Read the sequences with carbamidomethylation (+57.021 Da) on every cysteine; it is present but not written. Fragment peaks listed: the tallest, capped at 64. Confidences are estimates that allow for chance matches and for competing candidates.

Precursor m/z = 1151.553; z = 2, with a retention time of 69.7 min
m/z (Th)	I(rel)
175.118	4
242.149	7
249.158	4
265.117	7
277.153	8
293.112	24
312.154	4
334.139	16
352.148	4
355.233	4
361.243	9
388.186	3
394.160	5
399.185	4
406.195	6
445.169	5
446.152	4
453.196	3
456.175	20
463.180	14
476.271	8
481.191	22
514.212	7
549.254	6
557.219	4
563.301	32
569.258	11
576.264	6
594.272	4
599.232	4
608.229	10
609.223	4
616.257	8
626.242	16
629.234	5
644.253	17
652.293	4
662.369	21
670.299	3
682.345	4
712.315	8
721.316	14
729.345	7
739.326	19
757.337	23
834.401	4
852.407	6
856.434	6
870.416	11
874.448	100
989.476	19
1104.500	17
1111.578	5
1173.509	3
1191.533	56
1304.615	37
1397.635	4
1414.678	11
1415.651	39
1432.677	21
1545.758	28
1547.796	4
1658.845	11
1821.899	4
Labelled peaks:
  361.243 y3
  476.271 y4
  563.301 y5
  662.369 y6
  874.448 y8
  989.476 y9
  1104.500 y10
  1191.533 y11
  1304.615 y12
  1432.677 y13
  1545.758 y14
  1658.845 y15
  1821.899 y16
  352.148 b3
  481.191 b4
  644.253 b5
  757.337 b6
  870.416 b7
  856.434 y8-H2O
  1415.651 y13-NH3
  334.139 b3-H2O
  463.180 b4-H2O
  626.242 b5-H2O
  739.326 b6-H2O
  852.407 b7-H2O
  453.196 a4
  616.257 a5
  729.345 a6
  242.149 internal IQ
  249.158 internal YL-CO
  265.117 internal TY
  277.153 internal YL
  293.112 internal YE
  312.154 internal PDV
  355.233 internal LIQ
  388.186 internal EYL-H2O
  394.160 internal TYE
  399.185 internal PDVS
  406.195 internal EYL
  456.175 internal YEY
  514.212 internal PDVSD
  557.219 internal TYEY
  569.258 internal YEYL
Ranked matches:
- STYEYLIQLSDDPDVSDTLK (0.99)
Molecular formula: C101H156N22O39

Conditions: The sample was obtained from Moorella thermoacetica ATCC 39073. Experimental condition: strain: ATCC 39073; material: spores; treatment: sporulation at 55 °C; medium: meat liver agar; extract: total spore protein extract. Proteins were cut into peptides with trypsin. Mass spectrometer Exactive Plus, fragmentation HCD.